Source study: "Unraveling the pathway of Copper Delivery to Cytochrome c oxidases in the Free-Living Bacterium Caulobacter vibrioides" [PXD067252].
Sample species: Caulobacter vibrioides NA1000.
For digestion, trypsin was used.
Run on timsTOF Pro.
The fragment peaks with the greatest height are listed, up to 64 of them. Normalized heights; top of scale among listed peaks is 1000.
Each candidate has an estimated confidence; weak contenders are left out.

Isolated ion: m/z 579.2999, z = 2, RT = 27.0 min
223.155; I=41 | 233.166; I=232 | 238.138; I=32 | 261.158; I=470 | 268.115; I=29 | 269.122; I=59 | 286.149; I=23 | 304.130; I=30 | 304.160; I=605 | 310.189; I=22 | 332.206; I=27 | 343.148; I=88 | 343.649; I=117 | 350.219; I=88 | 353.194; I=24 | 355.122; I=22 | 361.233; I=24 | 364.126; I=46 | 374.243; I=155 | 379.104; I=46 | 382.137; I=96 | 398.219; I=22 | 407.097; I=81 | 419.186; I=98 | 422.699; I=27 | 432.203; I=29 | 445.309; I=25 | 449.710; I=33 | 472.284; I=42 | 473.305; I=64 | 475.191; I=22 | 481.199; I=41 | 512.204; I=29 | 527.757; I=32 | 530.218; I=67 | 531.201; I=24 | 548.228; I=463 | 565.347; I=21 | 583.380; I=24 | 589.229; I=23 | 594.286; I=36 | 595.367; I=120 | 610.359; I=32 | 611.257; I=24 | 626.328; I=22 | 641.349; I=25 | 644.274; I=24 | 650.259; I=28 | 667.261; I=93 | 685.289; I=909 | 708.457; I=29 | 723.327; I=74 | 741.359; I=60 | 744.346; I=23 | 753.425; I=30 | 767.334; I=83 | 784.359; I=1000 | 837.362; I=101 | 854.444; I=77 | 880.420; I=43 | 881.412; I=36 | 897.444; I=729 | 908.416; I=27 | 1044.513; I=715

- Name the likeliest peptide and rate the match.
  IFLVHEDER
Conf.: almost certain

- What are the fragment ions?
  {"233.166": "a2", "261.158": "b2", "286.149": "y2-H2O", "304.160": "y2", "343.148": "y5(2+)", "350.219": "int LVH", "364.126": "int HED-H2O", "374.243": "b3", "382.137": "int HED", "419.186": "y3", "473.305": "b4", "481.199": "int VHED", "530.218": "y4-H2O", "531.201": "y4-NH3", "548.228": "y4", "610.359": "b5", "685.289": "y5", "767.334": "y6-NH3", "784.359": "y6", "854.444": "b7", "880.420": "y7-NH3", "897.444": "y7", "1044.513": "y8"}

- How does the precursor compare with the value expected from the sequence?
  Theoretical m/z = 579.3011, thus error = -2.1 ppm.

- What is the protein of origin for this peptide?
  3-methylmercaptopropionyl-CoA ligase (CCNA_01382, A0A0H3C6D9), residues 66 to 74.

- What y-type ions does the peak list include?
  y2, y3, y4, y5, y6, y7 and y8.

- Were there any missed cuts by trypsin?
  No site was missed.